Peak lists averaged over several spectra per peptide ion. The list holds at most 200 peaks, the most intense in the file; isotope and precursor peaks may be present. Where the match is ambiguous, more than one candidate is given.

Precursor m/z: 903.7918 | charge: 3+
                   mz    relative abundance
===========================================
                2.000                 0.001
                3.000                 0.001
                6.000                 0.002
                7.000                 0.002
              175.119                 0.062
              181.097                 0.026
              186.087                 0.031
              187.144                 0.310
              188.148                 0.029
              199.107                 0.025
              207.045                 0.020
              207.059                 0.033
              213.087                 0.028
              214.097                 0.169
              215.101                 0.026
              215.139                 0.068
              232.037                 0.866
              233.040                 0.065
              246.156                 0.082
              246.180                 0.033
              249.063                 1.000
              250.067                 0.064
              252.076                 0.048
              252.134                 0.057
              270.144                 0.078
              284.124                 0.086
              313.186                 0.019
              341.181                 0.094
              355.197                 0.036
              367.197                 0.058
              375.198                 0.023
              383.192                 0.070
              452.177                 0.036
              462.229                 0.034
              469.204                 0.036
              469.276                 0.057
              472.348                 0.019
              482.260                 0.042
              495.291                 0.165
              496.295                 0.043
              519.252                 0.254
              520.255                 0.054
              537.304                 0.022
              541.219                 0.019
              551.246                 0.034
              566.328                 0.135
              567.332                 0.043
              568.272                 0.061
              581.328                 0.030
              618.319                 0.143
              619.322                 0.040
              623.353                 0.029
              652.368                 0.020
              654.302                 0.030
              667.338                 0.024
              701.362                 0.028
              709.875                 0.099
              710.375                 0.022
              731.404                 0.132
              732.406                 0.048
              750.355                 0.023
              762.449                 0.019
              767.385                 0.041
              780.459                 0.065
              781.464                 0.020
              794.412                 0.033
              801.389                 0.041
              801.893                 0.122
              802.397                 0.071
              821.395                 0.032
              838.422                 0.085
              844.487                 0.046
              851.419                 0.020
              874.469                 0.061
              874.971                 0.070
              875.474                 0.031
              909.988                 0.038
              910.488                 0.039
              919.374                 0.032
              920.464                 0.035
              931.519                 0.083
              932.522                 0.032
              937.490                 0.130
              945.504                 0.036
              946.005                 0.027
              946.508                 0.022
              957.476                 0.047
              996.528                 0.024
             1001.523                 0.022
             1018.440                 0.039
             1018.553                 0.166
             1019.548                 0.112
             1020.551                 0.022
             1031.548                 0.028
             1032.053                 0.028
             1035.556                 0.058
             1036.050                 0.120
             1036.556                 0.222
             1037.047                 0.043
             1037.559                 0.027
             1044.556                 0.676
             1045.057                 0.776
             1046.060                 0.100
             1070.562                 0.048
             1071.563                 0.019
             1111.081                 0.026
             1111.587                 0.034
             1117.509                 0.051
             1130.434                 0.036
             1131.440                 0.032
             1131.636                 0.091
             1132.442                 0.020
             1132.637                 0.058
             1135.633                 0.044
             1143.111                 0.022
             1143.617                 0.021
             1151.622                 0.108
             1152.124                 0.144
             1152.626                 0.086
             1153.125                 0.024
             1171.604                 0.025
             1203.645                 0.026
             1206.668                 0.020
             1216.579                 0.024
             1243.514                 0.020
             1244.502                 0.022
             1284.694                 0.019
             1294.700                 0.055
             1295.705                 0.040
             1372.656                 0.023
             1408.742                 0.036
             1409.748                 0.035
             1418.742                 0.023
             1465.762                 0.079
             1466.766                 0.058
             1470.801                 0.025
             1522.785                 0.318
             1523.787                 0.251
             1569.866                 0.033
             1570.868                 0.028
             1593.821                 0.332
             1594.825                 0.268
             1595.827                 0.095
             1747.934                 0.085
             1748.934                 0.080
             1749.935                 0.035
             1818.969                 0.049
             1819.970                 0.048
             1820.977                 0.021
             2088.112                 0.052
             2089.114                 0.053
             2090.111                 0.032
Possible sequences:
1) AAPNT(ph)IPTAAKAGGNYLSSLLVGSEAR - strong
Chemical formula: C114H190N33O41P
Theoretical neutral mass: 2708.3535 Da
Protein: Branched-chain-amino-acid aminotransferase (ilvE, P0AB80)
Order not shown by the fragments: A1-I6, P7-K11
Ions assigned:
1593.82	y16
1522.79	y15
1594.83	y16 13C
519.25	y5
1523.79	y15 13C
1018.55	y10
618.32	y6
731.40	y7
1019.55	y10 13C
1595.83	y16 13C2
341.18	internal-PTAA
1131.64	y11
931.52	y9
246.16	y2
1465.76	y14
270.14	internal-PTA
175.12	y1
1466.77	y14 13C
1132.64	y11 13C
252.13	internal-PTA-H2O
469.28	internal-PTAAK
1294.70	y12
520.26	y5 13C
732.41	y7 13C
844.49	y8
1295.71	y12 13C
619.32	y6 13C
1408.74	y13
1409.75	y13 13C
462.23	y4
932.52	y9 13C
186.09	internal-AGG
1032.05	y21^2+ 13C
1031.55	y21^2+
1203.65	b14-H3PO4
375.20	y3
1001.52	y10-NH3
1020.55	y10 13C2

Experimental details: The specimen is from Escherichia coli. Fragmentation was carried out by HCD.